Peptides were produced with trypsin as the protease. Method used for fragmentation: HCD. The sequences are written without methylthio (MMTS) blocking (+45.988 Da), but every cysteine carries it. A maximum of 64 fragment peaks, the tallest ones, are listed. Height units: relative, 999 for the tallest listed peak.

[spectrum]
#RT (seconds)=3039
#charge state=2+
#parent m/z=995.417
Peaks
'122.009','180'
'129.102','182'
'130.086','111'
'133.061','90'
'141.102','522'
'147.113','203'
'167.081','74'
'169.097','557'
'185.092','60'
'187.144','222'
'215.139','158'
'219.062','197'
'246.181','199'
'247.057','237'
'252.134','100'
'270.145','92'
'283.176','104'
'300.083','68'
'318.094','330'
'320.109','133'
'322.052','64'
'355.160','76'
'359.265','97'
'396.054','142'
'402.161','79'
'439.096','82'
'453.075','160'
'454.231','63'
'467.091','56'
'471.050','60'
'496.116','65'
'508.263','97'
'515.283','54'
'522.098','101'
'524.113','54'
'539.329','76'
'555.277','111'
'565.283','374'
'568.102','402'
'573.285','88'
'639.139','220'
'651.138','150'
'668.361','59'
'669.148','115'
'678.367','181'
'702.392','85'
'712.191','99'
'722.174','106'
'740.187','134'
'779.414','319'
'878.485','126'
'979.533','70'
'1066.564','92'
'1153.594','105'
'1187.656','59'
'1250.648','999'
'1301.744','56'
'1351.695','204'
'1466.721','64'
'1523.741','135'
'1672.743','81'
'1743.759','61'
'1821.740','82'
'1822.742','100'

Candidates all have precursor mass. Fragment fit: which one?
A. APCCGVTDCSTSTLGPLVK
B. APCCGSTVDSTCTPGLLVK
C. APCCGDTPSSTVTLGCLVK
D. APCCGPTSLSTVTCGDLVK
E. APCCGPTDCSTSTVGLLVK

C; APCCGDTPSSTVTLGCLVK. Matches among the b and y ions: 11 for A, 12 for B, 23 for C, 11 for D and 12 for E.

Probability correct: 0.99
Peak assignments:
y1: 147.113
y2: 246.181
y3: 359.265
y4: 508.263
y5: 565.283
y6: 678.367
y7: 779.414
y8: 878.485
y9: 979.533
y10: 1066.564
y11: 1153.594
y12: 1250.648
y13: 1351.695
y14: 1466.721
y15: 1523.741
y16: 1672.743
y17: 1821.740
b2: 169.097
b3: 318.094
b4: 467.091
b5: 524.113
b6: 639.139
b7: 740.187
y1-H2O: 129.102
y1-NH3: 130.086
b3-H2O: 300.083
b7-H2O: 722.174
a2: 141.102
a4: 439.096
a5: 496.116
a7: 712.191
int(PS-H2O): 167.081
int(PS): 185.092
int(TL-CO): 187.144
int(TL): 215.139
int(PC-CO): 219.062
int(PC): 247.057
int(LGC): 320.109
int(CGD): 322.052
int(PCC): 396.054
int(PCCG): 453.075
int(CCGD): 471.050
int(PCCGD): 568.102
int(PSSTVT): 573.285
int(PCCGDT): 669.148
y17+i: 1822.742